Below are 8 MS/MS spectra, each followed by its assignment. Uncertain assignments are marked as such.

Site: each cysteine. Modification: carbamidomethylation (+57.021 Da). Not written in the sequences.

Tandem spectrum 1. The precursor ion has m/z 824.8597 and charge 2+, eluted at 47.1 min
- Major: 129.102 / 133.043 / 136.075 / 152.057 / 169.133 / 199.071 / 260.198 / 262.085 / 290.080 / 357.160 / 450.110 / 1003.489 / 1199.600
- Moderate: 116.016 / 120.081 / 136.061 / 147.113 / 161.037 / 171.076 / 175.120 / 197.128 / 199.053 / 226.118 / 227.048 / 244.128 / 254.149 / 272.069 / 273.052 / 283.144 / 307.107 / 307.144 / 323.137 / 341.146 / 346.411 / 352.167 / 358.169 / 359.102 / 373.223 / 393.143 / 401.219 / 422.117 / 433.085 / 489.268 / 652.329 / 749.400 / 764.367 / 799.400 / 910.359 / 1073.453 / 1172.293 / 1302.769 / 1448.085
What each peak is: 260.198 -> y(2) +KL, 489.268 -> y(4) +ND, 652.329 -> y(5) +Y, 799.400 -> y(6) +F, 1003.489 -> y(8) +GF, 1199.600 -> y(10) +PV, 290.080 -> b(2) +CE, 450.110 -> b(3) +C, 272.069 -> b(2)-H2O, 133.043 -> a(1), 262.085 -> a(2), 422.117 -> a(3), 169.133 -> internal PV-CO, 197.128 -> internal PV, 244.128 -> internal DK, 254.149 -> internal PVG, 352.167 -> internal GFF, 357.160 -> internal CPV, 393.143 -> internal YND, 401.219 -> internal PVGF, 120.081 -> Imm-F, 136.075 -> Imm-Y
Shortlist: {"CECPVGFFYNDKL": "99%"}
Chemical formula: C74H105N17O22S2
Precursor error: -0.8 ppm
Species: Homo sapiens

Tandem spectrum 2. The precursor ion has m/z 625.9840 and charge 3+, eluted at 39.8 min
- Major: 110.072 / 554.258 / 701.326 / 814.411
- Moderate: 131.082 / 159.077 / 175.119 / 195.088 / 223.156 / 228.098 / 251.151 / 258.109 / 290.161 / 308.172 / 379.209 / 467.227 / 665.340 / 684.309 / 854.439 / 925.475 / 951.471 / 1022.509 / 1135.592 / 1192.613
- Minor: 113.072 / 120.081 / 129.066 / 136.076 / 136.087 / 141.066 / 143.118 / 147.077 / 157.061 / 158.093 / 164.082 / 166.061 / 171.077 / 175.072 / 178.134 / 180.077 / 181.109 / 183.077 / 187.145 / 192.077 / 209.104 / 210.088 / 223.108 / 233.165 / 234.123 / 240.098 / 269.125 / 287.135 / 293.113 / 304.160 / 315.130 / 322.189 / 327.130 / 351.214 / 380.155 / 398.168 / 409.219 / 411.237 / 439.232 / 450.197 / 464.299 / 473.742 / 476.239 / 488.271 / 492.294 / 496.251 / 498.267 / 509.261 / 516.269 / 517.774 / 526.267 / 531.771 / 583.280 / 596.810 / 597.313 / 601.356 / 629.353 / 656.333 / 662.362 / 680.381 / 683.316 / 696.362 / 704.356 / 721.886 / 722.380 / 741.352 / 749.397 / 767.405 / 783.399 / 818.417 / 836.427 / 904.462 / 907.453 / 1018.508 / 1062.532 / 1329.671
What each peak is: 175.119 -> y(1) +R, 304.160 -> y(2) +E, 467.227 -> y(3) +Y, 554.258 -> y(4) +S, 701.326 -> y(5) +F, 814.411 -> y(6) +I, 951.471 -> y(7) +H, 476.239 -> y(7)^2, 1022.509 -> y(8) +A, 1135.592 -> y(9) +L, 1192.613 -> y(10) +G, 596.810 -> y(10)^2, 1329.671 -> y(11) +H, 665.340 -> y(11)^2, 721.886 -> y(12)^2 +L, 159.077 -> b(2) +AS, 741.352 -> b(8), 854.439 -> b(9) +L, 925.475 -> b(10) +A, 1062.532 -> b(11) +H, 531.771 -> b(11)^2, 158.093 -> y(1)-NH3, 287.135 -> y(2)-NH3, 450.197 -> y(3)-NH3, 683.316 -> y(5)-H2O, 656.333 -> y(11)-H2O^2, 141.066 -> b(2)-H2O, 228.098 -> b(3)-H2O, 315.130 -> b(4)-H2O, 836.427 -> b(9)-H2O, 696.362 -> b(14)-H2O^2, 131.082 -> a(2), 147.077 -> internal SS-CO, 157.061 -> internal SS-H2O, 175.072 -> internal SS, 181.109 -> internal AH-CO, 195.088 -> internal HG, 209.104 -> internal AH, 223.156 -> internal LH-CO, 251.151 -> internal LH, 293.113 -> internal YE, 308.172 -> internal LHG, 322.189 -> internal LAH, 379.209 -> internal HGLA, 409.219 -> internal TLHG, 439.232 -> internal STLH, 110.072 -> Imm-H, 120.081 -> Imm-F, 136.076 -> Imm-Y, 597.313 -> y(10)^2 13C
Shortlist: {"ASSSTLHGLAHIFSYER": "99%"}
Chemical formula: C83H126N24O26
Precursor error: +1.4 ppm
Species: Homo sapiens

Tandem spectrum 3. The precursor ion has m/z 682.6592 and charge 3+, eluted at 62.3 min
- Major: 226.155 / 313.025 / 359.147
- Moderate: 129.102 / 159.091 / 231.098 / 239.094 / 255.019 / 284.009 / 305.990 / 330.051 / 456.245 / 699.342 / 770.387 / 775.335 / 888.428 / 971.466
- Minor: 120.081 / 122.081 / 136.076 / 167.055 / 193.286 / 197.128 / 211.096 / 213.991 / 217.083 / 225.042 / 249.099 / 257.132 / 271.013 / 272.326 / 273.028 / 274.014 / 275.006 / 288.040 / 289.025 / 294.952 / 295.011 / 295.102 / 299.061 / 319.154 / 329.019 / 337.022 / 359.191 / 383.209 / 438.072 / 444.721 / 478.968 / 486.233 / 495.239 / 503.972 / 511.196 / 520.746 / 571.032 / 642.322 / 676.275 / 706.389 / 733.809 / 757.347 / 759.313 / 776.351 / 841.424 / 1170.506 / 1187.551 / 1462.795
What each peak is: 231.098 -> y(2) +PD, 359.191 -> y(3) +K, 456.245 -> y(4) +P, 642.322 -> y(5) +W, 699.342 -> y(6) +G, 770.387 -> y(7) +A, 841.424 -> y(8) +A, 676.275 -> b(5), 775.335 -> b(6) +V, 888.428 -> b(7) +L, 444.721 -> b(7)^2, 495.239 -> b(8)^2 +T, 520.746 -> y(10)-NH3^2, 249.099 -> b(2)-H2O, 511.196 -> b(4)-H2O, 971.466 -> b(8)-H2O, 486.233 -> b(8)-H2O^2, 1187.551 -> b(10)-H2O, 120.081 -> Imm-F, 159.091 -> Imm-W
Shortlist: {"EHFDFVLTSEAAGWPKPD": "99%"}
Chemical formula: C95H132N22O29
Precursor error: +1.3 ppm
Species: Homo sapiens

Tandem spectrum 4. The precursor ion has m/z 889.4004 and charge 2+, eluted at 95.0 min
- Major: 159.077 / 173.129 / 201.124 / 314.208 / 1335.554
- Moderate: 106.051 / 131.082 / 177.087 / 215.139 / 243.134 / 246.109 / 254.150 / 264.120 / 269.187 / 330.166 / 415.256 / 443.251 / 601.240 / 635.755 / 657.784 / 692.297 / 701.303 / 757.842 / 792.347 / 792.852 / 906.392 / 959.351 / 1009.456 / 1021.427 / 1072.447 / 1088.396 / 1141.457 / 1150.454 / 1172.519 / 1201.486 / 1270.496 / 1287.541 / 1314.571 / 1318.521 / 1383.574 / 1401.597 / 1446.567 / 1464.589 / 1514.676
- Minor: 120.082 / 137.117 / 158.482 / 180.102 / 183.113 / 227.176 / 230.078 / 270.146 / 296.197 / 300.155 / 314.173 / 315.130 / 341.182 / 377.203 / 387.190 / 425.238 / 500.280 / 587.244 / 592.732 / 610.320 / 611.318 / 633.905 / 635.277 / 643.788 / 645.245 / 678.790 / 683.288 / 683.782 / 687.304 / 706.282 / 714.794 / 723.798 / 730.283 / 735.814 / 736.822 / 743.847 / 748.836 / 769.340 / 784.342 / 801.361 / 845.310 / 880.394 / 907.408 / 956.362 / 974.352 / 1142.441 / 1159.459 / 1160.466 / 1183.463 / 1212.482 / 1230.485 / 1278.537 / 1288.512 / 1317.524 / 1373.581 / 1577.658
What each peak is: 106.051 -> y(1) +S, 177.087 -> y(2) +A, 264.120 -> y(3) +S, 377.203 -> y(4) +L, 769.340 -> y(7) +YNN(deam), 906.392 -> y(8) +H, 1021.427 -> y(9) +D, 1150.454 -> y(10) +E, 1278.537 -> y(11) +Q, 1335.554 -> y(12) +G, 1464.589 -> y(13) +E, 1577.658 -> y(14) +L, 201.124 -> b(2) +SL, 314.208 -> b(3) +L, 443.251 -> b(4) +E, 500.280 -> b(5) +G, 1009.456 -> b(9), 1172.519 -> b(10) +Y, 643.788 -> b(11)^2 +N, 1401.597 -> b(12) +N(deam), 701.303 -> b(12)^2, 1514.676 -> b(13) +L, 757.842 -> b(13)^2, 801.361 -> b(14)^2 +S, 159.077 -> y(2)-H2O, 246.109 -> y(3)-H2O, 1317.524 -> y(12)-H2O, 1318.521 -> y(12)-NH3, 1446.567 -> y(13)-H2O, 723.798 -> y(13)-H2O^2, 183.113 -> b(2)-H2O, 296.197 -> b(3)-H2O, 425.238 -> b(4)-H2O, 610.320 -> b(6)-H2O, 635.277 -> b(11)-NH3^2, 1383.574 -> b(12)-H2O, 692.297 -> b(12)-H2O^2, 748.836 -> b(13)-H2O^2, 792.347 -> b(14)-H2O^2, 792.852 -> b(14)-NH3^2, 173.129 -> a(2), 415.256 -> a(4), 880.394 -> precursor-H2O^2, 215.139 -> internal LE-CO, 227.176 -> internal LL, 230.078 -> internal NN(deam), 243.134 -> internal LE, 300.155 -> internal LEG, 315.130 -> internal EGQ, 387.190 -> internal N(deam)LSA
Shortlist: {"SLLEGQEDHYNN(deam)LSAS": "55%", "SLLEGQEDHYN(deam)NLSAS": "40%"}
Species: Homo sapiens

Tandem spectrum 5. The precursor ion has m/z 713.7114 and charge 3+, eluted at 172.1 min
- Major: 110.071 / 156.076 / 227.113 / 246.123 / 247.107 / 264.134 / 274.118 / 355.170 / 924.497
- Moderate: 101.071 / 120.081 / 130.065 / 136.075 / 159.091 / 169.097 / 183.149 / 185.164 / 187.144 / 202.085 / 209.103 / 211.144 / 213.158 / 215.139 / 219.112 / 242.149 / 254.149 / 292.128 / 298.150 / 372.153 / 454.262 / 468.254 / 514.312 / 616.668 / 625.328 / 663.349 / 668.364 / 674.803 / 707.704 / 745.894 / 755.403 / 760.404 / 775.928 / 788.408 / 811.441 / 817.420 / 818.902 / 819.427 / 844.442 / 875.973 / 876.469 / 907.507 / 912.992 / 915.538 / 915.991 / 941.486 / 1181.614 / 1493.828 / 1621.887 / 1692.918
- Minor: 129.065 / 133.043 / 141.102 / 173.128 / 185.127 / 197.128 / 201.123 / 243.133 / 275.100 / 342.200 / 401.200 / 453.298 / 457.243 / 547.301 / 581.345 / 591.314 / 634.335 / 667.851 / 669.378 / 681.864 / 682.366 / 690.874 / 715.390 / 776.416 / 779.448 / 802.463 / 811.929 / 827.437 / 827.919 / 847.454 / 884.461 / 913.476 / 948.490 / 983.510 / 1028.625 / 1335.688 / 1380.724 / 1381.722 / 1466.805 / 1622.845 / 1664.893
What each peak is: 156.076 -> y(1) +H, 227.113 -> y(2) +A, 298.150 -> y(3) +A, 355.170 -> y(4) +G, 468.254 -> y(5) +L, 581.345 -> y(6) +L, 668.364 -> y(7) +S, 755.403 -> y(8) +S, 941.486 -> y(9) +W, 667.851 -> y(13)^2, 745.894 -> y(14)^2 +R, 819.427 -> y(15)^2 +F, 875.973 -> y(16)^2 +L, 924.497 -> y(17)^2 +P, 616.668 -> y(17)^3, 292.128 -> b(2) +QY, 209.103 -> y(2)-H2O, 915.991 -> y(17)-NH3^2, 274.118 -> b(2)-H2O, 275.100 -> b(2)-NH3, 372.153 -> b(3)-NH3, 788.408 -> b(6)-NH3, 1181.614 -> b(10)-NH3, 591.314 -> b(10)-NH3^2, 827.437 -> b(14)-H2O^2, 827.919 -> b(14)-NH3^2, 948.490 -> b(17)-NH3^2, 983.510 -> b(18)-H2O^2, 101.071 -> a(1), 264.134 -> a(2), 707.704 -> precursor-H2O^3, 129.065 -> internal GA, 141.102 -> internal PA-CO, 169.097 -> internal PA, 173.128 -> internal SL-CO, 183.149 -> internal PL-CO, 201.123 -> internal SL, 211.144 -> internal PL, 242.149 -> internal LGA, 514.312 -> internal PLFR, 110.071 -> Imm-H, 120.081 -> Imm-F, 136.075 -> Imm-Y, 159.091 -> Imm-W, 876.469 -> y(16)^2 13C
Shortlist: {"QYPLFRPPAQWSSLLGAAH": "99%"}
Chemical formula: C101H147N27O25
Precursor error: +2.9 ppm
Species: Homo sapiens

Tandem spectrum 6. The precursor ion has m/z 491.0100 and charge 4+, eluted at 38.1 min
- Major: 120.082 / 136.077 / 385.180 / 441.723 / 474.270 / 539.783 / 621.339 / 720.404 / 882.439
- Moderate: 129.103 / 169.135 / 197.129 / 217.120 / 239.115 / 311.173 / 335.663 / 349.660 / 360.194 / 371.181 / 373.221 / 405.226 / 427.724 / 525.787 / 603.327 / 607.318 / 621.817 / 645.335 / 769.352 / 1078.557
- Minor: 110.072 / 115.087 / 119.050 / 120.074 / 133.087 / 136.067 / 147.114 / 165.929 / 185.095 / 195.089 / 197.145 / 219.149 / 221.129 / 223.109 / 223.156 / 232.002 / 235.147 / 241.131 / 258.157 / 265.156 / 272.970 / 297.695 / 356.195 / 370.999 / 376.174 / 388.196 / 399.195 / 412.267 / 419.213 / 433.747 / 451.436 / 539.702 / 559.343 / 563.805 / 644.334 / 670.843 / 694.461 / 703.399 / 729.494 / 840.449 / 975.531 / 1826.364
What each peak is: 217.120 -> y(2) +PT, 373.221 -> y(3) +R, 474.270 -> y(4) +T, 621.339 -> y(5) +F, 311.173 -> y(5)^2, 720.404 -> y(6) +V, 239.115 -> b(2) +TH, 376.174 -> b(3) +H, 349.660 -> b(6)^2 +ANH, 769.352 -> b(7) +A, 385.180 -> b(7)^2, 882.439 -> b(8) +L, 441.723 -> b(8)^2, 1078.557 -> b(10) +PV, 539.783 -> b(10)^2, 360.194 -> b(10)^3, 670.843 -> b(12)^2 +YV, 356.195 -> y(3)-NH3, 603.327 -> y(5)-H2O, 169.135 -> internal PV-CO, 197.129 -> internal PV, 258.157 -> internal TR, 405.226 -> internal FTR, 110.072 -> Imm-H, 120.082 -> Imm-F, 136.077 -> Imm-Y
Shortlist: {"THHANHALPVYVFTRPT": "99%"}
Chemical formula: C90H133N27O23
Precursor error: +2.1 ppm
Species: Homo sapiens

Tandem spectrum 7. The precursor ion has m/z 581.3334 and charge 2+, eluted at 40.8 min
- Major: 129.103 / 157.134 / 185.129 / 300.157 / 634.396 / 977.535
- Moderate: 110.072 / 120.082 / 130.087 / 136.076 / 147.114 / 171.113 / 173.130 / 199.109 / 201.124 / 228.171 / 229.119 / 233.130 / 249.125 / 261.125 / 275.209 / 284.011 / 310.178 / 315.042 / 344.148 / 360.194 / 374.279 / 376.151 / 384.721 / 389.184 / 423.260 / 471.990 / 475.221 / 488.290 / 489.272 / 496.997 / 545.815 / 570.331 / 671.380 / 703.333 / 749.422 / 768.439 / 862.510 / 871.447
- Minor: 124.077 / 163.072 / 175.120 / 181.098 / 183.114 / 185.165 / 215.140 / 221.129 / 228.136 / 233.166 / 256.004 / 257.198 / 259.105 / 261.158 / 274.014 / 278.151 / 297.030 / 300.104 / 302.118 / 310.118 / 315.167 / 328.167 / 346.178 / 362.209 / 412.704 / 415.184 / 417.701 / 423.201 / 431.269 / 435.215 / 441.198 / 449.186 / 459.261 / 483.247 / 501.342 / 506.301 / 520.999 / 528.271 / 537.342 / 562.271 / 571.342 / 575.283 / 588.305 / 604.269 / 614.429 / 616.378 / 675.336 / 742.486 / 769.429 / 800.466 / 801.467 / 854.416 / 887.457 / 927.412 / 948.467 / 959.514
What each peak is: 147.114 -> y(1) +K, 275.209 -> y(2) +K, 374.279 -> y(3) +V, 537.342 -> y(4) +Y, 634.396 -> y(5) +P, 749.422 -> y(6) +D, 862.510 -> y(7) +L, 977.535 -> y(8) +D, 489.272 -> y(8)^2, 545.815 -> y(9)^2 +L, 185.129 -> b(2) +AL, 300.157 -> b(3) +D, 528.271 -> b(5) +LD, 887.457 -> b(8) +PYV, 129.103 -> y(1)-H2O, 130.087 -> y(1)-NH3, 257.198 -> y(2)-H2O, 157.134 -> a(2), 201.124 -> internal LD-CO, 228.171 -> internal VK, 229.119 -> internal LD, 233.130 -> internal PY-CO, 261.125 -> internal PY, 344.148 -> internal DLD, 360.194 -> internal PYV, 376.151 -> internal DPY, 441.198 -> internal DLDP, 475.221 -> internal DPYV, 488.290 -> internal PYVK, 136.076 -> Imm-Y
Shortlist: {"ALDLDPYVKK": "99%"}
Chemical formula: C54H88N12O16
Precursor error: +7.0 ppm
Species: Homo sapiens

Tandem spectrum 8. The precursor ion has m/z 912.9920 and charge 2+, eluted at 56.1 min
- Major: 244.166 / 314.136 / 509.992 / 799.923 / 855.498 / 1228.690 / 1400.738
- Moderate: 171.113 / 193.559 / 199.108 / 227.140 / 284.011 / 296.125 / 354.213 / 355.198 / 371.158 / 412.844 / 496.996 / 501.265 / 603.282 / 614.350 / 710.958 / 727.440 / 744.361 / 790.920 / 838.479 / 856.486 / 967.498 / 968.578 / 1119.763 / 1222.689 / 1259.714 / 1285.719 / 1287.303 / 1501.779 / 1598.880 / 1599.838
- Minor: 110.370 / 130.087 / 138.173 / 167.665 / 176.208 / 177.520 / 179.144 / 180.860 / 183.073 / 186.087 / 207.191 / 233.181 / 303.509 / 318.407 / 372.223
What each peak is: 244.166 -> y(2) +PK, 372.223 -> y(3) +Q, 501.265 -> y(4) +E, 614.350 -> y(5) +L, 727.440 -> y(6) +I, 855.498 -> y(7) +Q, 968.578 -> y(8) +L, 1228.690 -> y(10) +PY, 1285.719 -> y(11) +G, 1400.738 -> y(12) +D, 1501.779 -> y(13) +T, 799.923 -> y(14)^2 +P, 227.140 -> b(2) +(ac)-AL, 130.087 -> y(1)-NH3, 354.213 -> y(3)-H2O, 355.198 -> y(3)-NH3, 790.920 -> y(14)-H2O^2, 171.113 -> internal PT-CO, 199.108 -> internal PT, 296.125 -> internal PTD-H2O, 314.136 -> internal PTD, 371.158 -> internal PTDG
Shortlist: {"(ac)-ALPTDGPYLQILEQPK": "99%"}
Chemical formula: C84H133N19O26
Precursor error: +1.4 ppm
Species: Homo sapiens

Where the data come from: Source organism: Homo sapiens. Peptides were fragmented with HCD.